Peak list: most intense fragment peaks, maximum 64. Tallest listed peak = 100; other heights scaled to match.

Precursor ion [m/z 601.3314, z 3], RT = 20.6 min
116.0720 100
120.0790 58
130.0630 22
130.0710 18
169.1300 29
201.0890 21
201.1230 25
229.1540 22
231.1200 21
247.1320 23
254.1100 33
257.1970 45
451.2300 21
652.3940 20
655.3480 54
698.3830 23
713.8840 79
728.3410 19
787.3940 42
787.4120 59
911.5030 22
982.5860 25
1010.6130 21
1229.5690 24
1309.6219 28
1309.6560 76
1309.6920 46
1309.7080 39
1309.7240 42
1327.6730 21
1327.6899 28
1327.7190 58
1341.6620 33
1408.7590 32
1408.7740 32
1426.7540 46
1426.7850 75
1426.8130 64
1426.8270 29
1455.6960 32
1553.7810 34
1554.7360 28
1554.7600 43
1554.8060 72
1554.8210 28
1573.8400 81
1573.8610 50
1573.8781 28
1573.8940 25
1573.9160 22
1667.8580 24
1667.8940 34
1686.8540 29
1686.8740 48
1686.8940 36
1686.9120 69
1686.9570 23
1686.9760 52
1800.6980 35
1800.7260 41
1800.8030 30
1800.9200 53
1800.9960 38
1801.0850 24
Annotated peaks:
y1 +P: 116.0720
y2 +L: 229.1540
b6: 652.3940
b9 +TTG: 911.5030
b13: 1327.6899
b14 +V: 1426.7540
b14 2+: 713.8840
b15 +F: 1573.8400
b15 2+: 787.4120
b16 +L: 1686.9120
b13-H2O: 1309.6920
b13-H2O 2+: 655.3480
b14-H2O: 1408.7590
Imm-F: 120.0790
Best match: RNGKPVTTGVSETVFLP
Estimated probability: 90%
Alternatives: none in contention
Modified residues: none
Molecular formula: C80H132N22O25
Theoretical neutral mass: 1800.9734 Da
Matched intensity: 29%
Cleavages seen: 6 of 16
Protein match: HLA class II histocompatibility antigen, DR alpha chain (HLA-DRA, P01903)
Residues: 148-164
Species: Homo sapiens
Neutral mass: 1800.972 Da
Residues the ladder does not order: R1-V6, T7-G9, V10-T13

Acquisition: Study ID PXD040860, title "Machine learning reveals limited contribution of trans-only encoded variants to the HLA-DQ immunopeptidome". Sample source (organism): Homo sapiens. Sample details: run type: fraction series; strain: IHW09052; material: HLA-homozygous B lymphoblastoid cells; medium: RPMI with 15% fetal bovine serum and sodium pyruvate; extract: HLA-DQ-bound peptides (SPVL3 antibody affinity eluate); fraction: RP-HPLC fraction 22. The peptides went into the measurement without being digested by a protease. Spectra were acquired on TripleTOF 5600.